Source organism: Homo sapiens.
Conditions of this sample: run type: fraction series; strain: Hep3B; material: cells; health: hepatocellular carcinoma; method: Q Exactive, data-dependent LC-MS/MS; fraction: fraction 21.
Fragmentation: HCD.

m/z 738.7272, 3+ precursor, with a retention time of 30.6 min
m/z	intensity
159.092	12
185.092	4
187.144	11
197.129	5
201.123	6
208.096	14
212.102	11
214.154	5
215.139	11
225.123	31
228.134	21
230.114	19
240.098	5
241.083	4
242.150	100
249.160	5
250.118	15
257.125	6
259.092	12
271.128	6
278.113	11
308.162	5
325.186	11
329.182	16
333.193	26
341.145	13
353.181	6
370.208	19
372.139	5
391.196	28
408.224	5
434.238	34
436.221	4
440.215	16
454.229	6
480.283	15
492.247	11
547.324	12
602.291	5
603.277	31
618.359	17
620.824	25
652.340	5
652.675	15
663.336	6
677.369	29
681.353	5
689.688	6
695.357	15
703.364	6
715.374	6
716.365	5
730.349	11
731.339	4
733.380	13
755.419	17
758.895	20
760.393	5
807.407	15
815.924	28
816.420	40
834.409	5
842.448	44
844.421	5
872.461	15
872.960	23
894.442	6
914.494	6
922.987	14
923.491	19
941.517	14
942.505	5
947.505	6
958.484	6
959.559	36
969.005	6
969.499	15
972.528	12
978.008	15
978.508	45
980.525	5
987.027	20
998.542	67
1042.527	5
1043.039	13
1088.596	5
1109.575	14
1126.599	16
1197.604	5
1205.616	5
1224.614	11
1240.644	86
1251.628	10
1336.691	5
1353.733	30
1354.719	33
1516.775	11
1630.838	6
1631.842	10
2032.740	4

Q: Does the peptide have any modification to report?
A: None to report.

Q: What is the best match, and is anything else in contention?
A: LQQTLNYINQGVSHALTWK
Certainty: 99%
Could also be: nothing close

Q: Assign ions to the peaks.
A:
159.092: imm. W
187.144: internal-TL-CO
197.129: internal-TL-H2O
212.102: internal-QT-H2O
214.154: a2
215.139: internal-TL
225.123: b2-NH3
228.134: internal-LN
230.114: internal-QT
242.150: b2
250.118: internal-NY-CO
257.125: internal-QQ
278.113: internal-NY
329.182: internal-TLN
333.193: y2
353.181: b3-NH3
370.208: b3
391.196: internal-LNY
434.238: y3
454.229: b4-NH3
492.247: internal-TLNY
547.324: y4
618.359: y5
620.824: y11++
677.369: y12++
681.353: b6-NH3
755.419: y6
758.895: y13++
807.407: y14-NH3++
815.924: y14++
816.420: y14++ iso1
842.448: y7
844.421: b7-NH3
872.461: y15++
872.960: y15++ iso1
922.987: y16++
923.491: y16++ iso1
941.517: y8
978.008: y17-H2O++
978.508: y17-NH3++
980.525: y9-H2O
987.027: y17++
998.542: y9
1042.527: y18-NH3++
1109.575: y10-NH3
1126.599: y10
1240.644: y11
1336.691: y12-NH3
1353.733: y12
1354.719: b12-H2O
1516.775: y13
1630.838: y14
1631.842: y14 iso1

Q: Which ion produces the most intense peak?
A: You are looking at b2 at m/z 242.150, which corresponds to the first 2 residues (LQ), charge 1+.